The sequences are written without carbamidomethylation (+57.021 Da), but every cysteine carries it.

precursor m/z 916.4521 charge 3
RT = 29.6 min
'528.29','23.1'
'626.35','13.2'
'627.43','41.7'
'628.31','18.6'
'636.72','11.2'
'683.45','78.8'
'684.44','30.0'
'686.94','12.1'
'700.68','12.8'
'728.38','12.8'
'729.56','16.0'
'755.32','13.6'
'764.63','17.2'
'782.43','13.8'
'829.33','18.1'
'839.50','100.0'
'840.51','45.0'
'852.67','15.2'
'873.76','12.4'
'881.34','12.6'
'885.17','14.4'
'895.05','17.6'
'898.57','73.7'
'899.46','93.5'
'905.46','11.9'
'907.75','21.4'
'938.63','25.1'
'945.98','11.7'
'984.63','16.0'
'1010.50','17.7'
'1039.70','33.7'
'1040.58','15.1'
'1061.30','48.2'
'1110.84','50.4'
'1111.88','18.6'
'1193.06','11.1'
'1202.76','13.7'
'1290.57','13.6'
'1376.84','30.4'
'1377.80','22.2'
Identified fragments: 626.35 y5, 683.45 y6, 782.43 y7, 839.50 y8, 938.63 y9, 1039.70 y10, 1202.76 y11, 1376.84 y13, 1010.50 y19++, 1061.30 y20++, 1110.84 y21++, 528.29 b5, 627.43 b6, 728.38 b7, 905.46 b17++, 945.98 b18-H2O++, 628.31 b6 isotope, 684.44 y6 isotope, 840.51 y8 isotope, 1040.58 y10 isotope, 1377.80 y13 isotope
Top hit: IGGHYVTTGYNHASSYTVGVGQHVSR
Reliability: 0.99
Cleavages seen: 11 of 25
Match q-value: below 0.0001
Measured neutral mass: 2746.334 Da
Order taken from the database: I1-Y5, T8-A13, Q22-R26

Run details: The material is from Cutibacterium granulosum DSM 20700. Proteins were digested with trypsin. Recorded with CID fragmentation (instrument: Orbitrap Fusion Lumos). The fragment scans are low resolution (about ±0.5 m/z).